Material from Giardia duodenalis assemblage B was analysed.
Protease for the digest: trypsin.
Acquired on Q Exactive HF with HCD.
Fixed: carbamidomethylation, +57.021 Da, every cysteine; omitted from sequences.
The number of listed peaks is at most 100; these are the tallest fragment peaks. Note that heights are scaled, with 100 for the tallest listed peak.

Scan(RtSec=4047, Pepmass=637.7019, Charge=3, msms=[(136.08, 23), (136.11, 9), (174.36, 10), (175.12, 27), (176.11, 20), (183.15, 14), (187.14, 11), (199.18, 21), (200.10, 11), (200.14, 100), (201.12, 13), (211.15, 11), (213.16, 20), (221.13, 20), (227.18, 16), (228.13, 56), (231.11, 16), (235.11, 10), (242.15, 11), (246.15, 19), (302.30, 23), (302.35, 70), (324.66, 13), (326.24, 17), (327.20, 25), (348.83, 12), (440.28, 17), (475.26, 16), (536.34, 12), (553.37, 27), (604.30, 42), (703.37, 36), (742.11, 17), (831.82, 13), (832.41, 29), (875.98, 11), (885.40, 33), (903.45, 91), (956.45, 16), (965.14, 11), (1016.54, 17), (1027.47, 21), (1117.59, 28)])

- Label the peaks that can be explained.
  175.12 y1; 246.15 y2; 475.26 y4; 604.30 y5; 703.37 y6; 832.41 y7; 903.45 y8; 1016.54 y9; 1117.59 y10; 228.13 b2; 327.20 b3; 440.28 b4; 553.37 b5; 536.34 b5-NH3; 200.14 a2; 213.16 int IV; 242.15 int IQ; 326.24 int IVL

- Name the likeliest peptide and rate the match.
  {"NIVLLIQTIAEVEQTAR": "confident"}

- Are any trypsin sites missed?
  No missed sites.

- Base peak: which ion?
  What appears at m/z 200.14 is a2, namely the first 2 residues (NI), charge 1+, minus CO.